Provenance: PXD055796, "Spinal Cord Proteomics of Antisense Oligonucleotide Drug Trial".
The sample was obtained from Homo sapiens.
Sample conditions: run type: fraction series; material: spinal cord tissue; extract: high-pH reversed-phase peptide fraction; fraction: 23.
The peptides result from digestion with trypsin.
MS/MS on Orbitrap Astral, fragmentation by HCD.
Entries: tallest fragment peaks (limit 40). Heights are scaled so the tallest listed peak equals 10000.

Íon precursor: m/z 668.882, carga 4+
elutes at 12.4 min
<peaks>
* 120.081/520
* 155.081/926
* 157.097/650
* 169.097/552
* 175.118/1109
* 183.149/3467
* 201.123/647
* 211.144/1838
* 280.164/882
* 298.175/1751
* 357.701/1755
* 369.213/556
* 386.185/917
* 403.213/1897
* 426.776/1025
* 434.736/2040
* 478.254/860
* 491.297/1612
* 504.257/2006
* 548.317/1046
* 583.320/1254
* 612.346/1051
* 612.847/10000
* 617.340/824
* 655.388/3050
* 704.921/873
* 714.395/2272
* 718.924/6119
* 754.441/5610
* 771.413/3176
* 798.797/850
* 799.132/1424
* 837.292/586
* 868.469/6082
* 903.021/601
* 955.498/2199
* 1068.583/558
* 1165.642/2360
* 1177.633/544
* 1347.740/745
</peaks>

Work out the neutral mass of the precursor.
2671.499 Da, i.e. (m/z − 1.00728) × 4.

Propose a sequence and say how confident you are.
#1 [+304.2071]-K[+304.2071]DEWGLVAPISPGPLTPMR: 99%

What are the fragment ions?
y_1 at 175.118 | y_3 at 403.213 | y_4 at 504.257 | y_5 at 617.340 | y_6 at 714.395 | y_6(2+) at 357.701 | y_7 at 771.413 | y_8 at 868.469 | y_8(2+) at 434.736 | y_9 at 955.498 | y_9(2+) at 478.254 | y_10 at 1068.583 | y_11 at 1165.642 | y_11(2+) at 583.320 | b_2(2+) at 426.776 | b_3(2+) at 491.297 | b_5(2+) at 612.847 | b_7(2+) at 718.924 | b_8(2+) at 754.441 | b_11(2+) at 903.021 | y_3-NH3 at 386.185 | int. PG at 155.081 | int. AP at 169.097 | int. PI-CO at 183.149 | int. IS at 201.123 | int. PI at 211.144 | int. PIS-H2O at 280.164 | int. PIS at 298.175 | int. APIS at 369.213

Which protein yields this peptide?
Microtubule-associated protein 2 (MAP2, P11137), residues 275 to 293.

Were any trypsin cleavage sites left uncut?
1 left uncut: after K1.

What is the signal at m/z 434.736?
The annotation at m/z 434.736 is y_8(2+), which stands for the last 8 residues (PGPLTPMR), charge 2+.

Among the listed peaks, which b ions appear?
b2, b3, b5, b7, b8 and b11.